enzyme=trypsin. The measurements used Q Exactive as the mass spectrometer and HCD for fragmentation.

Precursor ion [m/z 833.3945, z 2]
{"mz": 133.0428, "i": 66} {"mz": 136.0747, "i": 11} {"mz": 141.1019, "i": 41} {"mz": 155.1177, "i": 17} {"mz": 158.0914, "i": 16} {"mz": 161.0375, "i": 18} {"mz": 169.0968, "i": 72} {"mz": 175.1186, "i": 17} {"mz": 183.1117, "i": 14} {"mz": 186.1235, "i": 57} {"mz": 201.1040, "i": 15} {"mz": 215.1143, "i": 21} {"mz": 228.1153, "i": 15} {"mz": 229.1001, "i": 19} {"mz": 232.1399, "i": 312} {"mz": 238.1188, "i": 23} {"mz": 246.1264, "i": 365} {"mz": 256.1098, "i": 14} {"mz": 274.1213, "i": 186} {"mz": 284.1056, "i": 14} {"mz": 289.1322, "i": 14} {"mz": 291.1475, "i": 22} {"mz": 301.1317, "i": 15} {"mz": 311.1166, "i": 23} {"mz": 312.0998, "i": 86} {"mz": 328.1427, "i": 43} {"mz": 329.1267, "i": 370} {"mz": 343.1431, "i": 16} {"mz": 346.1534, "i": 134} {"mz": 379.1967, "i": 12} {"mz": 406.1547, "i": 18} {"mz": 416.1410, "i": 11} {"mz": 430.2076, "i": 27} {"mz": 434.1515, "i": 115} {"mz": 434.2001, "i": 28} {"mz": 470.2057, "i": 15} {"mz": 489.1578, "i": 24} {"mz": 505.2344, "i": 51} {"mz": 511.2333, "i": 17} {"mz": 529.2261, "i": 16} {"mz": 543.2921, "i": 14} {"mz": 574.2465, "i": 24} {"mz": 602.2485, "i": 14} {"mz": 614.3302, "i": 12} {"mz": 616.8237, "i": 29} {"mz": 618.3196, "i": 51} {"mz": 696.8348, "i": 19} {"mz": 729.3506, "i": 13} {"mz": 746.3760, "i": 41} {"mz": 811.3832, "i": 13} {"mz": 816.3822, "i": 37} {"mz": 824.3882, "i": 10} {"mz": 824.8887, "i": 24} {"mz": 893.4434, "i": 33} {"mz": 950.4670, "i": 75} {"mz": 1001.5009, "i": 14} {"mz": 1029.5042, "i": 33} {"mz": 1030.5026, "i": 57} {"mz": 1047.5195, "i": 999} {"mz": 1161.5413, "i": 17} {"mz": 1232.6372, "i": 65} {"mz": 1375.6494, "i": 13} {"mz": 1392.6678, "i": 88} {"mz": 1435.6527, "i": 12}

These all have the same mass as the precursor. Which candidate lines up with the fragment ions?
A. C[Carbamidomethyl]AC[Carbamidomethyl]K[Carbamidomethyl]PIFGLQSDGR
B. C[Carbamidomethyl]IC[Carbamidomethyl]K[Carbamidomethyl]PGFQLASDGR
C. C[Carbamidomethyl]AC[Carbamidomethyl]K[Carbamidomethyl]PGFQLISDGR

The peptide is C[Carbamidomethyl]IC[Carbamidomethyl]K[Carbamidomethyl]PGFQLASDGR (B). The b and y ions that match come to 3 for A, 16 for B and 3 for C.

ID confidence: very likely, 90%
Ions assigned: 133.0428 is a1, 158.0914 is y1-NH3, 175.1186 is y1, 215.1143 is y2-NH3, 232.1399 is y2, 246.1264 is a2, 256.1098 is b2-H2O, 274.1213 is b2, 346.1534 is int(C[Carbamidomethyl]K[Carbamidomethyl]), 406.1547 is a3, 416.1410 is b3-H2O, 430.2076 is int(PGFQ), 434.1515 is b3, 434.2001 is y4, 505.2344 is y5, 543.2921 is int(PGFQL), 614.3302 is int(PGFQLA), 616.8237 is y11^2, 618.3196 is y6, 696.8348 is y12^2, 729.3506 is y7-NH3, 746.3760 is y7, 824.3882 is p-H2O^2, 824.8887 is p-NH3^2, 893.4434 is y8, 950.4670 is y9, 1029.5042 is y10-H2O, 1030.5026 is y10-NH3, 1047.5195 is y10, 1161.5413 is b9, 1232.6372 is y11, 1375.6494 is y12-NH3, 1392.6678 is y12